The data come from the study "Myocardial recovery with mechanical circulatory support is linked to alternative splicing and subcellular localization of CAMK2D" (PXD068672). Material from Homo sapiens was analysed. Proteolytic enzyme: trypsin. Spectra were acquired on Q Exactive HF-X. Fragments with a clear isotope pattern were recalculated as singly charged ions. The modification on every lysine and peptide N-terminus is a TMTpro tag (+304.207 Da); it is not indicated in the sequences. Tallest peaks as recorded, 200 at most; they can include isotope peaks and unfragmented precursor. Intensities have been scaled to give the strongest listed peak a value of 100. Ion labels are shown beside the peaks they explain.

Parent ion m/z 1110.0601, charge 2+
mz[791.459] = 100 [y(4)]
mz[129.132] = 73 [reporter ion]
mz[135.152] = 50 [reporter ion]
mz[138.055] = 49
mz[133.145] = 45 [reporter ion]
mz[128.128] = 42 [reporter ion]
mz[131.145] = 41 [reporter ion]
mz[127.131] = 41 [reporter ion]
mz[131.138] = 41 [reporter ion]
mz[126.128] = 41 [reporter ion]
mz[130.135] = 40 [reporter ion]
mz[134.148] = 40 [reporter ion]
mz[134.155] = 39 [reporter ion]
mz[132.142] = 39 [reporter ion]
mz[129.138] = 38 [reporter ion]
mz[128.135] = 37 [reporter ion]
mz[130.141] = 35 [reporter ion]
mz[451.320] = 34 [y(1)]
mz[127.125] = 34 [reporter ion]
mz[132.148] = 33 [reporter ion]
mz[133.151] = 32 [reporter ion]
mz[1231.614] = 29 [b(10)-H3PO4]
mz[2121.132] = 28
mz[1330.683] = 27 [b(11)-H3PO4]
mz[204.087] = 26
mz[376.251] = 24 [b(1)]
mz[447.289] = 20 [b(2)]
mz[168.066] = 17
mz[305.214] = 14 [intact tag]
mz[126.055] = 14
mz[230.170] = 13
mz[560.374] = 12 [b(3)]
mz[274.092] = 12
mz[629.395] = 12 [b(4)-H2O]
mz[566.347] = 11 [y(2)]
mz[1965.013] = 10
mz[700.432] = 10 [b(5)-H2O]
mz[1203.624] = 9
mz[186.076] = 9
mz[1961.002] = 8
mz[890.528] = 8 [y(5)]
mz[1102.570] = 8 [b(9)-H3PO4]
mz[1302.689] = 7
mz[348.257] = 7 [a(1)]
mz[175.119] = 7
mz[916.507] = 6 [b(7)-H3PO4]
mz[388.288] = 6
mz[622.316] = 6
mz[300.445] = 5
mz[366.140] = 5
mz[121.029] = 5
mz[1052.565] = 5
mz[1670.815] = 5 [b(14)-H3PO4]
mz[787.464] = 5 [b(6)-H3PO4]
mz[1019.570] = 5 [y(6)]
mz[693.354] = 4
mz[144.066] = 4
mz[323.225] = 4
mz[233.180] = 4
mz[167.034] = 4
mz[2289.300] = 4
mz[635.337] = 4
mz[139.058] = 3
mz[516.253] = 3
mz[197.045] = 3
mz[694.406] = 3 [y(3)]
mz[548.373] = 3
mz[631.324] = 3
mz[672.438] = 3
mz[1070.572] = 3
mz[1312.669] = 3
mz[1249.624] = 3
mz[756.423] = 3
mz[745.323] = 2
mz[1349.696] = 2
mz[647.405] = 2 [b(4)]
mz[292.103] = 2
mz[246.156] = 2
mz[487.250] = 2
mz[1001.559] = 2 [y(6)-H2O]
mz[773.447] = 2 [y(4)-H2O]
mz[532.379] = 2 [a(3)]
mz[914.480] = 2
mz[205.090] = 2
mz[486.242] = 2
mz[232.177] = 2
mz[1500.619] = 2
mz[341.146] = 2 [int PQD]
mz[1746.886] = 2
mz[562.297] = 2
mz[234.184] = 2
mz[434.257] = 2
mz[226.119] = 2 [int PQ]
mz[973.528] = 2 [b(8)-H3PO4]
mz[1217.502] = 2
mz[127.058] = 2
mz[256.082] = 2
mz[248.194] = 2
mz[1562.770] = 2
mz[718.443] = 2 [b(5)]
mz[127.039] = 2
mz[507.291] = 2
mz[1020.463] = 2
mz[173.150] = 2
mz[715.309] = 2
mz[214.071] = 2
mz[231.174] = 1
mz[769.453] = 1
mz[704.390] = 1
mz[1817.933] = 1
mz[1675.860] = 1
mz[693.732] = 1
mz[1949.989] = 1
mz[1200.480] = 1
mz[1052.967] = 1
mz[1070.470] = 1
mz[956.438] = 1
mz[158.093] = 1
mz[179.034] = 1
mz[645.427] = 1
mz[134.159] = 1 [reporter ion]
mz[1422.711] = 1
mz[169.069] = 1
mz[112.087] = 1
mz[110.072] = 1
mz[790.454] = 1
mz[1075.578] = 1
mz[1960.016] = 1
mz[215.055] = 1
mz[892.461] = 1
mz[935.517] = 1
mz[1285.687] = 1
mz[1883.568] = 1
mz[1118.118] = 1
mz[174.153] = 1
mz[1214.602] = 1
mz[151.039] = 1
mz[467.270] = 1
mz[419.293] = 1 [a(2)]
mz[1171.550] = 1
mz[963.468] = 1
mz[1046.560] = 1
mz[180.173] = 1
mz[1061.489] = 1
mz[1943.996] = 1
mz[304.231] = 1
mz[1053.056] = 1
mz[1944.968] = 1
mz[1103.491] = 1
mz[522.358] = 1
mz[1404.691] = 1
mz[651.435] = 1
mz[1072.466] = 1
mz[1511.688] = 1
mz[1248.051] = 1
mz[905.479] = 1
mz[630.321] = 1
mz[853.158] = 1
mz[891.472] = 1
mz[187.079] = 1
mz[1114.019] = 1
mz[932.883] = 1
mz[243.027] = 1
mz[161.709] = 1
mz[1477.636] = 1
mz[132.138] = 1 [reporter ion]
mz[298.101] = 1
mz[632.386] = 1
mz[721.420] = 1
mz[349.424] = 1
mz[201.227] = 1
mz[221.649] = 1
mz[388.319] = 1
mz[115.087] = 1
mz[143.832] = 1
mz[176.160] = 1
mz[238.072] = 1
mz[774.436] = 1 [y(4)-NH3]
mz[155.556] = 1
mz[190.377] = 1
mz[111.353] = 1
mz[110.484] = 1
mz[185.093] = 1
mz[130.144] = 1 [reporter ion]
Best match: AALSAS(+79.97)EGEEVPQDK
Assignment confidence: 99%
Modifications: phosphorylation on S6 | Molecular formula: C79[13C]14H154N19[15N]4O36P | Precursor error: +1.8 ppm | Share of listed intensity explained: 72% | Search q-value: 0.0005